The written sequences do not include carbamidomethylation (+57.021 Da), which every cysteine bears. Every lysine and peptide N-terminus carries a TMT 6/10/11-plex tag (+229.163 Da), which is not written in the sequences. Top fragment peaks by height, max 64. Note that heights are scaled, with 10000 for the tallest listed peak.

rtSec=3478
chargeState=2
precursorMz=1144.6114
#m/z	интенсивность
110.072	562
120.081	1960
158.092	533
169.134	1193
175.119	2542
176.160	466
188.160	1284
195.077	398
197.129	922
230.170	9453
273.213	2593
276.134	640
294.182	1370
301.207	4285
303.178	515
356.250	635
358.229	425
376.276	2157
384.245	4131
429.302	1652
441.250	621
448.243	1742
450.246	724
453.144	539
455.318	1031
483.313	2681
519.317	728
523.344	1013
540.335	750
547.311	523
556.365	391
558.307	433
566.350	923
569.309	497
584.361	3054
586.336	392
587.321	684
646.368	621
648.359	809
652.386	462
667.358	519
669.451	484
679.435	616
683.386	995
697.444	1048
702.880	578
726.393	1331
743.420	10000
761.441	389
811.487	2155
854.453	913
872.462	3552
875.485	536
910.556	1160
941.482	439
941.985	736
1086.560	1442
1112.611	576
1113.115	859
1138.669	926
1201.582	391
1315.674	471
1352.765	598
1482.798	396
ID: AM(ox)VTINVLDVDEPPVFQR
Reliability: 0.99
Also possible: none found
Mods: oxidation on M2; Elemental formula: C99[13C]4H167N24[15N]O31S; Matched intensity: 78%; Bond coverage: 14 of 17; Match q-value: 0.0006; Organism: Mus musculus; Measured neutral mass: 2287.208 Da
Peak labels:
120.08	immonium F
158.09	y1-NH3
169.13	int. PV-CO
175.12	y1
197.13	int. PV
230.17	intact tag
273.21	a1
276.13	int. FQ
294.18	int. PPV
301.21	b1
303.18	y2
384.25	b2-CH4SO
441.25	int. PPVF
448.24	b2
450.25	y3
483.31	b3-CH4SO
519.32	a3
547.31	b3
569.31	int. PPVFQ
584.36	b4-CH4SO
646.37	y5
648.36	b4
697.44	b5-CH4SO
726.39	y6-NH3
743.42	y6
761.44	b5
811.49	b6-CH4SO
854.45	y7-H2O
872.46	y7
875.49	b6
910.56	b7-CH4SO
1086.56	y9
1112.61	parent-CH4SO++
1113.12	parent-CH4SO++ 13C
1138.67	b9-CH4SO
1201.58	y10
1352.77	b11-CH4SO

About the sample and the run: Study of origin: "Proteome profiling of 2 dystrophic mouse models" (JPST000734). Material from Mus musculus was analysed. Sample details: strain: C57BL/6 background; material: tibialis anterior muscle; health: mixed: healthy and Duchenne muscular dystrophy models; time: 16 weeks of age; multiplexed genotypes: wild type, mdx, mdx52 (3 mice each); fraction: IEF fraction 24. The digestion used trypsin. Acquisition details: instrument Q Exactive, fragmentation HCD.